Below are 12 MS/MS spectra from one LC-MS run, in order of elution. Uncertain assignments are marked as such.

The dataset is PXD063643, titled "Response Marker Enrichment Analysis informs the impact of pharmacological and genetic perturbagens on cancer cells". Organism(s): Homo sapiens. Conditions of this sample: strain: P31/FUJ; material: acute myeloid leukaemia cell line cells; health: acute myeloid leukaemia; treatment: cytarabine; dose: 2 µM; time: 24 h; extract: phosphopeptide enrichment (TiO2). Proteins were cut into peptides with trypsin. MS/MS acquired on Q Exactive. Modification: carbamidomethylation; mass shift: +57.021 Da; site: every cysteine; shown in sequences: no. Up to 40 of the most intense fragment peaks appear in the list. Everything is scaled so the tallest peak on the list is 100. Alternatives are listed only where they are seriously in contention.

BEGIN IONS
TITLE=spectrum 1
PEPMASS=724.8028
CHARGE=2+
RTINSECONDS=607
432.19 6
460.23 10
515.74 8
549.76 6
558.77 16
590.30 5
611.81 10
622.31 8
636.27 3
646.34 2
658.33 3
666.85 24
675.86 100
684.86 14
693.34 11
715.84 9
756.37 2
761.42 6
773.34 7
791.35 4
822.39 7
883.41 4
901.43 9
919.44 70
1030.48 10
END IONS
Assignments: 622.31 -> y6, 693.34 -> y7 +A, 822.39 -> y8 +E, 919.44 -> y9 +P, 460.23 -> y9++, 901.43 -> y9-H2O, 1030.48 -> y10-NH3, 515.74 -> y10-NH3++, 558.77 -> y11-H3PO4++, 432.19 -> b4-H3PO4
Top candidate: SFS(ph)QPEAGGSHHK
Estimated probability: 80%
Other contenders: S(ph)FSQPEAGGSHHK (10%)

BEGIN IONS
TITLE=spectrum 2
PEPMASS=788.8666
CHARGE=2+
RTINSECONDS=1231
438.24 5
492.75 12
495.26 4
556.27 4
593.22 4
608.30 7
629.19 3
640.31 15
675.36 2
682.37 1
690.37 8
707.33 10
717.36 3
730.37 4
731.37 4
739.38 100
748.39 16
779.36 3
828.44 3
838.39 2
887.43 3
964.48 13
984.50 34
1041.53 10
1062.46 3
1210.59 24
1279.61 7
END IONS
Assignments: 675.36 -> y7, 887.43 -> y9 +PD, 984.50 -> y10 +P, 492.75 -> y10++, 1210.59 -> y12 +PE, 593.22 -> b5, 1279.61 -> y13-H3PO4, 640.31 -> y13-H3PO4++, 495.26 -> b5-H3PO4
Top candidate: KAS(ph)PEPPDSAEGALK
Estimated probability: 90%
Calculated mass: 1575.7182 Da | Order taken from the database: K1-S3, P4-E5, P7-D8, S9-K15

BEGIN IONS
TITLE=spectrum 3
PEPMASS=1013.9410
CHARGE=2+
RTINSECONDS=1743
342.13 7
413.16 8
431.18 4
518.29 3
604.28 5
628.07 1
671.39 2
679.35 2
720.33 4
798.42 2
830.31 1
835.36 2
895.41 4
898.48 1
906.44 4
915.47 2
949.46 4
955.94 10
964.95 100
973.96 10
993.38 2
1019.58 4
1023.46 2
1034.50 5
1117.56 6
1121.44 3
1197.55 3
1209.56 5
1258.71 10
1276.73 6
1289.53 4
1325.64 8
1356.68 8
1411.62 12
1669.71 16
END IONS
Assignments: 518.29 -> y4, 720.33 -> y6 +SD, 906.44 -> y8 +SV, 1034.50 -> y10 +GA, 1197.55 -> y11 +Y, 1325.64 -> y13 +GA, 830.31 -> b7, 993.38 -> b8 +Y, 1121.44 -> b10 +GA, 604.28 -> b5-H3PO4, 895.41 -> b8-H3PO4, 1023.46 -> b10-H3PO4, 1209.56 -> b12-H3PO4, 1289.53 -> b12-H2O, 1411.62 -> b14-H3PO4, 1669.71 -> b16-H3PO4, 835.36 -> b16-H3PO4++, 964.95 -> precursor-H3PO4++
Top candidate: SQRYS(ph)GAYGASVSDEELK
Estimated probability: 50%
Other contenders: S(ph)QRYSGAYGASVSDEELK (40%)

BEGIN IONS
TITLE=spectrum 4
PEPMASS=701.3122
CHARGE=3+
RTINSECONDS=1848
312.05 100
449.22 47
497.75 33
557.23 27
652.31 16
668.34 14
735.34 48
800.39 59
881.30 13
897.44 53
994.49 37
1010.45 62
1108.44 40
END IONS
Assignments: 800.39 -> y7, 897.44 -> y8 +P, 449.22 -> y8++, 994.49 -> y9 +P, 497.75 -> y9++, 881.30 -> b7, 1108.44 -> b9 +LN, 557.23 -> b5-H3PO4, 1010.45 -> b9-H3PO4
Top candidate: SREDS(ph)PELNPPPGIEDNR
Estimated probability: 70%
Other contenders: S(ph)REDSPELNPPPGIEDNR (15%)

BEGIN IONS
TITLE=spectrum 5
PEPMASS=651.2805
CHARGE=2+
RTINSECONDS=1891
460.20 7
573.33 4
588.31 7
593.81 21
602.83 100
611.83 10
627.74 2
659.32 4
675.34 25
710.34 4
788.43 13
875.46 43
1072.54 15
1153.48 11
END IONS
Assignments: 588.31 -> y5, 675.34 -> y6 +S, 788.43 -> y7 +L, 875.46 -> y8 +S
Top candidate: CS(ph)VSLSNVEAR
Estimated probability: 90%
Calculated mass: 1300.5483 Da | Order taken from the database: C1-V3, N7-R11

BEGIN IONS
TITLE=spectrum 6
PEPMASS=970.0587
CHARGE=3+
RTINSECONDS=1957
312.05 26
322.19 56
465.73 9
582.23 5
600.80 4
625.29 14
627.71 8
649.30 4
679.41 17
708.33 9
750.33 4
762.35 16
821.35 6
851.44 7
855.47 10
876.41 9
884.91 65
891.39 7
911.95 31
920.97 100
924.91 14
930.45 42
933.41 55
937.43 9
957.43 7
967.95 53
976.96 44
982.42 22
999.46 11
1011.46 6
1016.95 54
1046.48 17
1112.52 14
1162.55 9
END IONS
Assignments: 322.19 -> y2 +FR, 625.29 -> y5 +TSD, 762.35 -> y6 +H, 930.45 -> y8 +PA, 465.73 -> y8++, 821.35 -> y14++, 999.46 -> y9-H3PO4, 708.33 -> y13-H3PO4++, 884.91 -> y16-H3PO4++, 924.91 -> y16-H2O++, 976.96 -> y18-H3PO4++, 1016.95 -> y18-H2O++
Top candidate: VDSSTNSS(ph)PSPQQSESLS(ph)PAHTSDFR
Estimated probability: 30%
Other contenders: VDSSTNSSPS(ph)PQQSESLS(ph)PAHTSDFR (15%); VDSSTNS(ph)SPSPQQSESLS(ph)PAHTSDFR (10%); VDSS(ph)TNSSPSPQQSESLS(ph)PAHTSDFR (5%)

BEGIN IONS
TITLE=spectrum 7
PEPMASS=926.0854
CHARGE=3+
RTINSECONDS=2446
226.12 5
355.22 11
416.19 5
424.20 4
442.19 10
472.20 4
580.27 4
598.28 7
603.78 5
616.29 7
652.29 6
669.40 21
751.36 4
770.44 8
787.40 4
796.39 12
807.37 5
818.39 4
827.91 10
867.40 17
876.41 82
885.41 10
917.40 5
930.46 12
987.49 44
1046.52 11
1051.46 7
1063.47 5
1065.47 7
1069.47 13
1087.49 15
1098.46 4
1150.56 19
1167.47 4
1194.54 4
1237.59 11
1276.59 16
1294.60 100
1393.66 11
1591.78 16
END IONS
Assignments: 669.40 -> y6, 770.44 -> y7 +T, 930.46 -> y8 +C, 987.49 -> y9 +G, 1150.56 -> y10 +Y, 1237.59 -> y11 +S, 1294.60 -> y12 +G, 1393.66 -> y13 +V, 1591.78 -> y15 +PT, 796.39 -> y15++, 1276.59 -> y12-H2O, 787.40 -> y15-H2O++, 616.29 -> b7-H3PO4, 1087.49 -> b12-H3PO4, 1167.47 -> b12-H2O, 472.20 -> internal-PSEGT
Top candidate: TASISSS(ph)PSEGTPTVGSYGCTPQSLPK
Estimated probability: 35%
Other contenders: TASIS(ph)SSPSEGTPTVGSYGCTPQSLPK (10%); TASISS(ph)SPSEGTPTVGSYGCTPQSLPK (10%); T(ph)ASISSSPSEGTPTVGSYGCTPQSLPK (10%)

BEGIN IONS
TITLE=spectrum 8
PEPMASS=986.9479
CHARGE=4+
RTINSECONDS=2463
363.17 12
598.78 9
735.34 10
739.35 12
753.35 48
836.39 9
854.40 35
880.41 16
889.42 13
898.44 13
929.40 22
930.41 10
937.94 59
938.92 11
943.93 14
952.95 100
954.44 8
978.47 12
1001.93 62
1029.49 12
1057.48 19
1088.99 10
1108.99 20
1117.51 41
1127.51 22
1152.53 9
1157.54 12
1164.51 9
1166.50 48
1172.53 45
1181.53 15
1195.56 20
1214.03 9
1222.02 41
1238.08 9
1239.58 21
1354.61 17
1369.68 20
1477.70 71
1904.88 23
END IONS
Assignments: 753.35 -> y6, 854.40 -> y7 +T, 1195.56 -> y10 +NQV, 1477.70 -> y13 +PGQ, 739.35 -> y13++, 1001.93 -> y18++, 1166.50 -> y22++, 898.44 -> b9, 1029.49 -> b10 +M, 1157.54 -> b11 +Q, 735.34 -> y6-H2O, 836.39 -> y7-H2O, 1904.88 -> y18-H3PO4, 952.95 -> y18-H3PO4++, 1088.99 -> y21-H3PO4++, 1117.51 -> y22-H3PO4++, 1181.53 -> y23-H3PO4++, 1222.02 -> y23-NH3++, 1238.08 -> y24-H3PO4++, 1354.61 -> b14-H2O
Top candidate: QVPVMQGTGMQGASIQGGSQPGGFS(ph)PGQNQVTPQDHEK
Estimated probability: 90%
Calculated mass: 3943.7619 Da | Order taken from the database: Q1-G9, G12-Q16, G17-Q20, P21-S25, P26-Q28, N29-V31, P33-K38

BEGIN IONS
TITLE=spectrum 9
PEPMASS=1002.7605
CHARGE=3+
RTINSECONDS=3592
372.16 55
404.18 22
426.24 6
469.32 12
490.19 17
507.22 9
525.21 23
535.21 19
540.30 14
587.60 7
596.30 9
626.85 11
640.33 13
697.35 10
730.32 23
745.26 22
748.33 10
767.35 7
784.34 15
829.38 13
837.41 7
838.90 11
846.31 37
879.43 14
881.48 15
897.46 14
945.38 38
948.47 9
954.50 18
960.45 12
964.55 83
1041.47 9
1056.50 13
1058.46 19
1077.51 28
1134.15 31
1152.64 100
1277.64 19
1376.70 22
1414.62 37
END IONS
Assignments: 745.26 -> y6, 846.31 -> y7 +T, 945.38 -> y8 +V, 1058.46 -> y9 +L, 372.16 -> b4, 535.21 -> b5 +Y, 960.45 -> b9, 748.33 -> y7-H3PO4, 1414.62 -> b13-NH3, 426.24 -> internal-PQTV
Top candidate: DANAYPQTVNEDICVEELVTSSS(ph)PCK
Estimated probability: 60%
Other contenders: DANAYPQTVNEDICVEELVTSS(ph)SPCK (15%); DANAYPQTVNEDICVEELVTS(ph)SSPCK (10%)

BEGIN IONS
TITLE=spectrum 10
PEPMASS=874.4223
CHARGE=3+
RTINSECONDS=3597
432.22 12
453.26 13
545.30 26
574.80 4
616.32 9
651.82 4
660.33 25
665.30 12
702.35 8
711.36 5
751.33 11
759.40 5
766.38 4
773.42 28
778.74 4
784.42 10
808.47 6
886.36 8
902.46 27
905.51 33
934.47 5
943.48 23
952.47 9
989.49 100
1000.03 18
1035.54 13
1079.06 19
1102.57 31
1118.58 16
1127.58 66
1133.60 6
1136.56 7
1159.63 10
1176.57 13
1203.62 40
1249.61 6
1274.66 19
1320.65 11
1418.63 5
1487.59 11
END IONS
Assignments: 432.22 -> y4, 545.30 -> y5 +L, 660.33 -> y6 +D, 773.42 -> y7 +L, 902.46 -> y8 +E, 989.49 -> y9 +S, 1102.57 -> y10 +L, 1203.62 -> y11 +T, 1274.66 -> y12 +A, 1176.57 -> y22++, 1418.63 -> b14, 943.48 -> y18-H3PO4++, 1000.03 -> y19-H3PO4++, 1035.54 -> y20-H3PO4++, 1079.06 -> y21-H3PO4++, 1127.58 -> y22-H3PO4++, 1249.61 -> b13-H3PO4, 1320.65 -> b14-H3PO4, 711.36 -> b15-H3PO4++, 751.33 -> b15-H2O++
Top candidate: DGPPSALGS(ph)RESLATLSELDLGAER
Estimated probability: 60%
Other contenders: DGPPSALGSRES(ph)LATLSELDLGAER (40%)

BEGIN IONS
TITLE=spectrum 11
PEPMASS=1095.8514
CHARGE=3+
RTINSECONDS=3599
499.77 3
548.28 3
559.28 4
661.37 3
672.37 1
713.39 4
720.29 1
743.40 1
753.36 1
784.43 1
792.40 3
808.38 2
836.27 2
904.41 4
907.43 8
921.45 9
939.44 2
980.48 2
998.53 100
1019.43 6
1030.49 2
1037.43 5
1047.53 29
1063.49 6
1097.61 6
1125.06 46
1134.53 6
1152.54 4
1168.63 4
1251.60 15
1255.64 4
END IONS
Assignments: 559.28 -> y5, 672.37 -> y6 +L, 743.40 -> y7 +A, 998.53 -> y10 +PGT, 499.77 -> y10++, 1097.61 -> y11 +V, 1168.63 -> y12 +A, 1255.64 -> y13 +S, 1125.06 -> y23++, 1037.43 -> b10, 836.27 -> b8-NH3, 939.44 -> b10-H3PO4, 1019.43 -> b10-H2O, 548.28 -> internal-PGPPAQ
Top candidate: QSS(ph)PSTNAALPGPPAQLMDSSAVPGTALGTEPR
Estimated probability: 55%
Other contenders: QS(ph)SPSTNAALPGPPAQLMDSSAVPGTALGTEPR (15%); QSSPS(ph)TNAALPGPPAQLMDSSAVPGTALGTEPR (10%); QSSPST(ph)NAALPGPPAQLMDSSAVPGTALGTEPR (5%)

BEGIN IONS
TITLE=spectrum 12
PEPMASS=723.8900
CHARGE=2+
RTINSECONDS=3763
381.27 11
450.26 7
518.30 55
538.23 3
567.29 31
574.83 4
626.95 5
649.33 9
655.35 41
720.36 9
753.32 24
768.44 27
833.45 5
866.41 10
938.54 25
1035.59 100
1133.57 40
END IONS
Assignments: 538.23 -> y4, 753.32 -> y6 +SQ, 866.41 -> y7 +L, 1133.57 -> y10 +PGL, 567.29 -> y10++, 655.35 -> y6-H3PO4, 768.44 -> y7-H3PO4, 938.54 -> y9-H3PO4, 1035.59 -> y10-H3PO4, 518.30 -> y10-H3PO4++
Top candidate: LSLPGLLSQVS(ph)PR
Estimated probability: 80%
Other contenders: LSLPGLLS(ph)QVSPR (10%)